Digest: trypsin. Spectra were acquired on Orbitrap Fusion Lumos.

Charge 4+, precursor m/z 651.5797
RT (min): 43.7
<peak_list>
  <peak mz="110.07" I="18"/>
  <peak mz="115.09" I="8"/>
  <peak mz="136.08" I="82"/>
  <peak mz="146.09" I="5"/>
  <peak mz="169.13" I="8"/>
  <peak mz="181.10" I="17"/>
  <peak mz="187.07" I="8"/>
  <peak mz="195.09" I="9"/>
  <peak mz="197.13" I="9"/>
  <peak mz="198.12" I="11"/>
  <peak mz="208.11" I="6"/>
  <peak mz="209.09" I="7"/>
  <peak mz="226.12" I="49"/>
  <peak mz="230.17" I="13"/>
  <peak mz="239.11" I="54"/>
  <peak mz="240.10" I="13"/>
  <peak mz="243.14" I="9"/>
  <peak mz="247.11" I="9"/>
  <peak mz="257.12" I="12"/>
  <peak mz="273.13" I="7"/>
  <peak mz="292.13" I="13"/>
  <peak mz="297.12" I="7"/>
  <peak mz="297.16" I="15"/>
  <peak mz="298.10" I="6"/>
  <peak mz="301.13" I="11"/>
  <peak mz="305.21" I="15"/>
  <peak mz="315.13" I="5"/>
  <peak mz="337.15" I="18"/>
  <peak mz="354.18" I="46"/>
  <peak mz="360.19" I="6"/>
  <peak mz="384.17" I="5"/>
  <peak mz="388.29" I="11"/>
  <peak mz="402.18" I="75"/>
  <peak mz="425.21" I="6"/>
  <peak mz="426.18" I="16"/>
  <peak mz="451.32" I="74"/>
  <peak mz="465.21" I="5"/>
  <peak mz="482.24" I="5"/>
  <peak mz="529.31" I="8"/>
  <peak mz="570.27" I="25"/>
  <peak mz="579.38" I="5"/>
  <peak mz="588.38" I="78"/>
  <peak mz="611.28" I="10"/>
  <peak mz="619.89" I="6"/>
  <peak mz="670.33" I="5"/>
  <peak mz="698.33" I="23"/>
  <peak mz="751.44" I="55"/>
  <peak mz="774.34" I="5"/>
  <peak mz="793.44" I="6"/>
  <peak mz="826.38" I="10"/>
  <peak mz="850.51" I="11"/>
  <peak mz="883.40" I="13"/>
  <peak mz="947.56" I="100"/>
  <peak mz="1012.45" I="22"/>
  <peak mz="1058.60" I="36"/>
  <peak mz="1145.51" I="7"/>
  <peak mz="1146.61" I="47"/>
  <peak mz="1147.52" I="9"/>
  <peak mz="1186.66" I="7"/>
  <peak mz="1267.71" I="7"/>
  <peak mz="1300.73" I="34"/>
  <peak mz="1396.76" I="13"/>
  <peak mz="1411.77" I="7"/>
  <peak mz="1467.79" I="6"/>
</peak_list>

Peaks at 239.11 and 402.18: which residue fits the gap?
The interval measures 163.07 and matches tyrosine (Y), residue mass 163.06.

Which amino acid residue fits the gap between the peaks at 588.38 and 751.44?
The difference is 163.06, which corresponds to tyrosine (Y), residue mass 163.06.

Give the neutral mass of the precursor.
From (m/z − 1.00728) × 4 we get 2602.290 Da.

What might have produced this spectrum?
{"THYPAQQGEYQPQQPVYHK(tmtpro)": "99%"}

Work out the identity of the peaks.
451.32 (y1), 588.38 (y2), 751.44 (y3), 850.51 (y4), 947.56 (y5), 1300.73 (y8), 239.11 (b2), 402.18 (b3), 570.27 (b5), 698.33 (b6), 826.38 (b7), 883.40 (b8), 1012.45 (b9), 1058.60 (y6-NH3), 1186.66 (y7-NH3), 1411.77 (y9-NH3), 384.17 (b3-H2O), 670.33 (a6), 169.13 (internal PV-CO), 187.07 (internal GE), 197.13 (internal PV), 198.12 (internal QP-CO), 226.12 (internal QP), 257.12 (internal QQ), 273.13 (internal HY-CO), 292.13 (internal YQ), 297.12 (internal QGE-H2O), 297.16 (internal PAQ), 301.13 (internal HY), 315.13 (internal QGE), 354.18 (internal QPQ), 360.19 (internal PVY), 425.21 (internal PAQQ), 482.24 (internal QPQQ), 611.28 (internal PAQQGE), 110.07 (Imm-H), 136.08 (Imm-Y), 305.21 (intact tag)